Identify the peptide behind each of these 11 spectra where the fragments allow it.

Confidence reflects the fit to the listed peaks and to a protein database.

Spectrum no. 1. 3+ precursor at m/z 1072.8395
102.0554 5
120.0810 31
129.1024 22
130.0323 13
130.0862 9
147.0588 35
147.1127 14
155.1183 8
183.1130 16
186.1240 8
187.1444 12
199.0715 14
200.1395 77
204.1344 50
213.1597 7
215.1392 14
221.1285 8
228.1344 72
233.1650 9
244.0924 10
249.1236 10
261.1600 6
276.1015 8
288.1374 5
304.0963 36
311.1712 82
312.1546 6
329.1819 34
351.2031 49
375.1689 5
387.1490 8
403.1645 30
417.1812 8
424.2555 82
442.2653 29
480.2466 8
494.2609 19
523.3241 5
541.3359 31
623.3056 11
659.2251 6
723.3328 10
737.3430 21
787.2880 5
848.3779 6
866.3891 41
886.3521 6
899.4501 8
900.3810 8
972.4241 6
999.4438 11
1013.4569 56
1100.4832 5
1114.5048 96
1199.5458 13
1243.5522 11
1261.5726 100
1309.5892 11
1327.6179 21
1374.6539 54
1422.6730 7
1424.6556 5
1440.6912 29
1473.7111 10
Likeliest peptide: NITIVDDQGNEQLC[+71.0371]EVLFTFENEE[+14.0157]FGK [long shot]; or NITIVDDQGNEQLC[+71.0371]EVLFTFENE[+14.0157]EFGK [long shot]
Measured neutral mass: 3215.497 Da
Peak identities for the leading candidate: y10 1261.5726 | y9 1114.5048 | b3-H2O 311.1712 | b4-H2O 424.2555 | a2 200.1395 | b2 228.1344 | y8 1013.4569 | y11 1374.6539 | y2 204.1344 | y3 351.2031 | y7 866.3891 | internal-C[+71.0371]E 304.0963 | b3 329.1819 | imm F 120.0810 | b5 541.3359 | internal-C[+71.0371]EV 403.1645 | b13 1440.6912 | b4 442.2653 | y1-H2O 129.1024 | b12 1327.6179 | y6 737.3430 | y4 494.2609 | internal-IT 215.1392 | y1 147.1127 | b11 1199.5458 | internal-IT-CO 187.1444 | y10-H2O 1243.5522 | b12-H2O 1309.5892 | y5 623.3056 | internal-DQ 244.0924 | y12 1473.7111 | internal-FT 249.1236 | y1-NH3 130.0862 | internal-LF-CO 233.1650 | internal-NEE[+14.0157] 387.1490 | internal-FT-CO 221.1285 | internal-C[+71.0371]E-CO 276.1015 | y2-H2O 186.1240 | internal-LC[+71.0371]E 417.1812 | b8 899.4501 | b13-H2O 1422.6730 | internal-IV 213.1597 | internal-LF 261.1600 | y7-H2O 848.3779 | y5(2+) 312.1546 | b5-H2O 523.3241 | imm E 102.0554 | internal-LC[+71.0371] 288.1374

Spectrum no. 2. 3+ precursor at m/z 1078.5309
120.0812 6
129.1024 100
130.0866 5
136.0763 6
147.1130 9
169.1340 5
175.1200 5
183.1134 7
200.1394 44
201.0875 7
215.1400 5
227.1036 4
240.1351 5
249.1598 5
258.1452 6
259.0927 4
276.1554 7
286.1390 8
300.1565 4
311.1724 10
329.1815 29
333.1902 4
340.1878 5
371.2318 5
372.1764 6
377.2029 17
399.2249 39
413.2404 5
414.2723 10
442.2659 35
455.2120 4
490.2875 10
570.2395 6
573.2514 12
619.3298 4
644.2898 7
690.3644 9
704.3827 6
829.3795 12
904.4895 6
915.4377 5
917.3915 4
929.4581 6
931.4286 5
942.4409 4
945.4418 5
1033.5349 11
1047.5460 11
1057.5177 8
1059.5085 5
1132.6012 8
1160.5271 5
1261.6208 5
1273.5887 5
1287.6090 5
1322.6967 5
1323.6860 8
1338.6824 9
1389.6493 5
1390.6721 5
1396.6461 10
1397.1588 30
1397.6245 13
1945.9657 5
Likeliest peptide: unknown
Measured neutral mass: 3232.571 Da

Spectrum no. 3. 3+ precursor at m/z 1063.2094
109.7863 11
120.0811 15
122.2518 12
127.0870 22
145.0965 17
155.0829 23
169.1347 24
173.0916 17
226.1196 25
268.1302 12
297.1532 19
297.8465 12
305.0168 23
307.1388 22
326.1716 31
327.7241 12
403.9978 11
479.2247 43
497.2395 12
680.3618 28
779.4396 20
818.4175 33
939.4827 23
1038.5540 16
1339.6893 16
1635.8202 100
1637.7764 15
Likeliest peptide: TAGPSTPVEITGLNDVPQAGDQFLVFKDE[Methyl]K [long shot]; or TAGPSTPVEITGLNDVPQAGDQFLVFKD[Methyl]EK [long shot]
Measured neutral mass: 3186.606 Da
Peak identities for the leading candidate: y14 1635.8202 | y14(2+) 818.4175 | internal-PVE 326.1716 | y5 680.3618 | internal-PQ 226.1196 | b2-H2O 155.0829 | y6 779.4396 | internal-PQA 297.1532 | a2 145.0965 | b2 173.0916 | y11 1339.6893 | imm F 120.0811 | b6-H2O 497.2395

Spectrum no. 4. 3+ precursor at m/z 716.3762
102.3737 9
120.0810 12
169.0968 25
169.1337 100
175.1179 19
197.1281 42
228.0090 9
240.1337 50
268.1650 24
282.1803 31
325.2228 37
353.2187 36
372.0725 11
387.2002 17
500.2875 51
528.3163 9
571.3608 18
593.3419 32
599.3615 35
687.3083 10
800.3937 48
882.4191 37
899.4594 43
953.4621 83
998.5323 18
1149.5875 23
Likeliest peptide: N[Deamidated]GYHTILVVPVASSDGFITR [likely]
Measured neutral mass: 2146.107 Da
Peak identities: y9 953.4621 | b7 800.3937 | b8 899.4594 | y8 882.4191 | y5 593.3419 | internal-PVA 268.1650 | y11 1149.5875 | y1 175.1179 | b9 998.5323 | imm F 120.0810 | b6 687.3083

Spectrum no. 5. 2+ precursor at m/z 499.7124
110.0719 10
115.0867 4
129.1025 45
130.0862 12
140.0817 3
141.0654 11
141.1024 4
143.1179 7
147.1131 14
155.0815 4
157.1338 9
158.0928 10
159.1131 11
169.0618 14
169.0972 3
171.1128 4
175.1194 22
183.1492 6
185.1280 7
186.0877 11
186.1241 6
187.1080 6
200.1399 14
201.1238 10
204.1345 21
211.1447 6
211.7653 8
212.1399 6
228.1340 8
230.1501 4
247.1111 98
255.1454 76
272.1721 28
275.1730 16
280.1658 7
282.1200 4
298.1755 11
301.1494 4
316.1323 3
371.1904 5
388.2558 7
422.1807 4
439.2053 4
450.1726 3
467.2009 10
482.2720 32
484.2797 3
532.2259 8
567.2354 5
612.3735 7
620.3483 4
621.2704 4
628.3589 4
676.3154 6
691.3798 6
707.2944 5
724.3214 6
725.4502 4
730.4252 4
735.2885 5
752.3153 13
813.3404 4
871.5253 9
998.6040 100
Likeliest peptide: ANSGHPGMPM [toss-up]
Measured neutral mass: 997.410 Da
Peak identities: y2 247.1111 | b2-NH3 169.0618 | b8 752.3153 | b2 186.0877 | b5 467.2009 | a2 158.0928 | imm H 110.0719 | y5 532.2259 | a8 724.3214 | b8-NH3 735.2885 | y8 813.3404 | a5 439.2053 | internal-SGH 282.1200 | b7 621.2704 | b5-NH3 450.1726

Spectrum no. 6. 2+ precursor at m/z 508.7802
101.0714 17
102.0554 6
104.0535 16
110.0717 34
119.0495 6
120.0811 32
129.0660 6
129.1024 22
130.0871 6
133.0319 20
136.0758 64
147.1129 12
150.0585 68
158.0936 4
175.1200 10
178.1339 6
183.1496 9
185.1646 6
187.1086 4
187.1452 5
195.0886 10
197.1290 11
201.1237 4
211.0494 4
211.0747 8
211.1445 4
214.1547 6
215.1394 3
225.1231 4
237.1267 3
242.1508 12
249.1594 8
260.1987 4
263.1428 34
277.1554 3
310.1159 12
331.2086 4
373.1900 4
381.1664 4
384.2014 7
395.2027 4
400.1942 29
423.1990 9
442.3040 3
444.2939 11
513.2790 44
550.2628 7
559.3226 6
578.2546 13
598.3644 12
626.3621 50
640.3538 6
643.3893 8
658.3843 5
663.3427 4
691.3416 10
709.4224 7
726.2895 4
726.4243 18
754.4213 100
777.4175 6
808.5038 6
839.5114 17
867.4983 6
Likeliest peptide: RNEILQLM [near certain]
PTMs: none
Precursor error: -2.6 ppm
Organism: Bacillus subtilis
Measured neutral mass: 1015.546 Da
Peak identities: b6 754.4213 | y1 150.0585 | b5 626.3621 | b4 513.2790 | y2 263.1428 | b3 400.1942 | a6 726.4243 | a7 839.5114 | imm Q 101.0714 | imm M 104.0535 | a5 598.3644 | b7 867.4983 | imm E 102.0554 | y3-H2O 373.1900

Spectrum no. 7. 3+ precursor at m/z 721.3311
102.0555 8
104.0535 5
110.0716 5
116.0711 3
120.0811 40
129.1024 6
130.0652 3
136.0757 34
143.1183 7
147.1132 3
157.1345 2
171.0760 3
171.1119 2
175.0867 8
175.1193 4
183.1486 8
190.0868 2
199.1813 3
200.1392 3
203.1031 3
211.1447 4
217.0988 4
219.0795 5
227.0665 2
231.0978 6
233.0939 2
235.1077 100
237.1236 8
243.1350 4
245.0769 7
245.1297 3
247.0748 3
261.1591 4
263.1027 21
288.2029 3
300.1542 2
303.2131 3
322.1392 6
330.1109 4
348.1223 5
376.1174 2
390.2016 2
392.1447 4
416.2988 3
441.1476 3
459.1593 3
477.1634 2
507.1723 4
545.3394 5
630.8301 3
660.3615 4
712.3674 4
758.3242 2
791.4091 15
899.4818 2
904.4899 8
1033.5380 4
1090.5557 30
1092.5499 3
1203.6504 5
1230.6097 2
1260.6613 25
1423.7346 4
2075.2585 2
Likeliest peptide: unidentified
Measured neutral mass: 2160.971 Da

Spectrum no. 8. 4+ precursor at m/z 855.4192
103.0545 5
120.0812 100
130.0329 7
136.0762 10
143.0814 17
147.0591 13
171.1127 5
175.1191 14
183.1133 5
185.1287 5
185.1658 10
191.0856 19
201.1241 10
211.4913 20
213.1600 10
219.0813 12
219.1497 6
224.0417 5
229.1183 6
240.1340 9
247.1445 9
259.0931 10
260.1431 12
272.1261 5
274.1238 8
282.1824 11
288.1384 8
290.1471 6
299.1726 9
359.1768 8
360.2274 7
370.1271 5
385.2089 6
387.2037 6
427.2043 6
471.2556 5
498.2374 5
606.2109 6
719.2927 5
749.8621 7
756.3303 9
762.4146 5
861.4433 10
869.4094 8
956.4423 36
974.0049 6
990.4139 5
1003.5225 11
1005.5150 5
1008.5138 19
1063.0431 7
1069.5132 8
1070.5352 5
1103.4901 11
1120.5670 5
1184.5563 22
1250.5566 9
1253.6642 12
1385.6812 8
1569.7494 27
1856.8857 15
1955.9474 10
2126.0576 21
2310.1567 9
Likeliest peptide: SMEEEIGDVLFVLVC[+71.0371]LANSLDISLEEAHDR as its M+1 isotope [toss-up]; or SMEEELGDVLFVLVC[+71.0371]LANSLDISLEEAHDR as its M+1 isotope [toss-up]
Measured neutral mass: 3417.648 Da (M+1 peak)
Peak identities for the leading candidate: imm F 120.0812 | y8 956.4423 | y14 1569.7494 | y10 1184.5563 | a2 191.0856 | y16 1856.8857 | y1 175.1191 | internal-C[+71.0371]L-CO 260.1431 | b2 219.0813 | b10 1103.4901 | internal-EE 259.0931 | y17 1955.9474 | internal-SL 201.1241 | internal-VL 213.1600 | internal-VL-CO 185.1658 | internal-LAN 299.1726 | y6 756.3303 | internal-FV 247.1445 | b11 1250.5566 | internal-C[+71.0371]L 288.1384 | y7 869.4094 | y9 1069.5132 | internal-VC[+71.0371] 274.1238 | internal-C[+71.0371]LA 359.1768 | y13(2+) 749.8621 | internal-VLF 360.2274 | y3 427.2043 | internal-FV-CO 219.1497 | b5 606.2109 | internal-LD 229.1183 | y2 290.1471 | internal-IGDV 385.2089 | internal-LVC[+71.0371] 387.2037 | internal-GDV 272.1261 | internal-LA 185.1287 | internal-SL-H2O 183.1133 | b9 990.4139 | internal-IG 171.1127 | y4 498.2374 | b6 719.2927

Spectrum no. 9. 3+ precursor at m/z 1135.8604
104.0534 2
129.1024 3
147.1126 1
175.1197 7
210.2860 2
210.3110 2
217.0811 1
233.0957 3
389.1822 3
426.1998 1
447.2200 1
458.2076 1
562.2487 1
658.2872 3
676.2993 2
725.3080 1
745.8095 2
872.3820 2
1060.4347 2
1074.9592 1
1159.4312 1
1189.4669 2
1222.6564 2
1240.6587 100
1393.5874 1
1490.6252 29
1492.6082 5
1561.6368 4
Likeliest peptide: GLDVLC[+71.0371]PVDEKGVMTSEAPGFEGMFYDDANK [very likely]
Organism: Bacillus subtilis
Measured neutral mass: 3404.559 Da
Peak identities: y13 1490.6252 | y14 1561.6368 | y1-H2O 129.1024 | internal-GVMT 389.1822 | y7 872.3820 | imm M 104.0534 | y13(2+) 745.8095 | y9 1060.4347 | y10 1189.4669 | y5 562.2487 | y4 447.2200 | y6 725.3080 | y1 147.1126 | y12 1393.5874 | y20-NH3(2+) 1074.9592

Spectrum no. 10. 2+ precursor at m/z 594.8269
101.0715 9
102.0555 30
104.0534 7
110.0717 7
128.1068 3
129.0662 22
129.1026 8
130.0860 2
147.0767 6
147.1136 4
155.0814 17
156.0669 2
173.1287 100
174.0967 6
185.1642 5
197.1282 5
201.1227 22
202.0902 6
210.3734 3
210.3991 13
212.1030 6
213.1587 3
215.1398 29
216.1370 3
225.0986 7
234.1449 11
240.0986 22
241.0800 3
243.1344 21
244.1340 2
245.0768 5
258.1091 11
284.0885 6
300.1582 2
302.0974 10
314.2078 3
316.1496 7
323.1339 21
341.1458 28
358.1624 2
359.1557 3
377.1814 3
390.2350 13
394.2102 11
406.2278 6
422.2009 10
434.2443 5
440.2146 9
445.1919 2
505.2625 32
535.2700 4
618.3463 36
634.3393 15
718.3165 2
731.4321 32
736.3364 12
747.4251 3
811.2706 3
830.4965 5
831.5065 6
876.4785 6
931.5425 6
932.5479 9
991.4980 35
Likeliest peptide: EQTVIIN[Deamidated]GVSK [near certain]
PTMs: deamidation on N7
Precursor error: -0.4 ppm
Organism: Bacillus subtilis
Measured neutral mass: 1187.639 Da
Peak identities: y6 618.3463 | y5 505.2625 | y7 731.4321 | a1 102.0555 | b3-H2O 341.1458 | b2-H2O 240.0986 | y4 390.2350 | y2 234.1449 | b2 258.1091 | b4-H2O 440.2146 | imm Q 101.0715 | y1-H2O 129.1026 | y9 931.5425 | y8 830.4965 | y1 147.1136 | y2-H2O 216.1370 | b3 359.1557 | b2-NH3 241.0800 | internal-TVI 314.2078 | y1-NH3 130.0860

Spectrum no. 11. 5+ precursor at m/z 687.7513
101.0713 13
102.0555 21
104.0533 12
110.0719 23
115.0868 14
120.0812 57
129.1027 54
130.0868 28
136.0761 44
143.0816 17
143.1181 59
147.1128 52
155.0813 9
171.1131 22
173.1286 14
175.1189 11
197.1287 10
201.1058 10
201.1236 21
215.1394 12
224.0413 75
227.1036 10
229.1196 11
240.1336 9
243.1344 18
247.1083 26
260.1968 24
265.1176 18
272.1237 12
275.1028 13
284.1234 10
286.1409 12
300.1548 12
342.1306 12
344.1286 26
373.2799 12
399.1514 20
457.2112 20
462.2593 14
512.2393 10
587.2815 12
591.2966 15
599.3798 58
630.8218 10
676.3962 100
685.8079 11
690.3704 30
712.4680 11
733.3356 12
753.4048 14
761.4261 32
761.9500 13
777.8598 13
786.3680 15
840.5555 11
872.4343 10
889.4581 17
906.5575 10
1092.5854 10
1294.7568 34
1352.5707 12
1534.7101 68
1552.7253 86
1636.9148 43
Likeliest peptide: EYN[Deamidated]GQYHVLHGAISPMDGIGPEDIKIPELLK [likely]; or EYNGQ[Deamidated]YHVLHGAISPMDGIGPEDIKIPELLK [long shot]
Measured neutral mass: 3433.720 Da
Peak identities for the leading candidate: y12(2+) 676.3962 | b14-H2O 1552.7253 | internal-GI-CO 143.1181 | y5 599.3798 | y1-H2O 129.1027 | y1 147.1128 | imm Y 136.0761 | y15 1636.9148 | y11 1294.7568 | y1-NH3 130.0868 | internal-PMD 344.1286 | y2 260.1968 | imm H 110.0719 | internal-GI 171.1131 | internal-IS 201.1236 | a1 102.0555 | internal-GPED 399.1514 | internal-EL 243.1344 | a2 265.1176 | internal-IS-CO 173.1286 | b2-H2O 275.1028 | imm Q 101.0713 | internal-DGI 286.1409 | y3 373.2799 | internal-PED 342.1306 | b13-H2O(2+) 733.3356 | internal-EL-CO 215.1394 | imm M 104.0533 | b12(2+) 685.8079 | internal-DI 229.1196 | y7 840.5555 | y6 712.4680 | internal-GPE 284.1234 | internal-PE 227.1036 | internal-GP 155.0813

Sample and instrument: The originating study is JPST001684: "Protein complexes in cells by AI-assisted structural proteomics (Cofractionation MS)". Species of origin: Bacillus subtilis subsp. subtilis str. 168. Enzyme: trypsin. Instrument for these spectra: Q Exactive.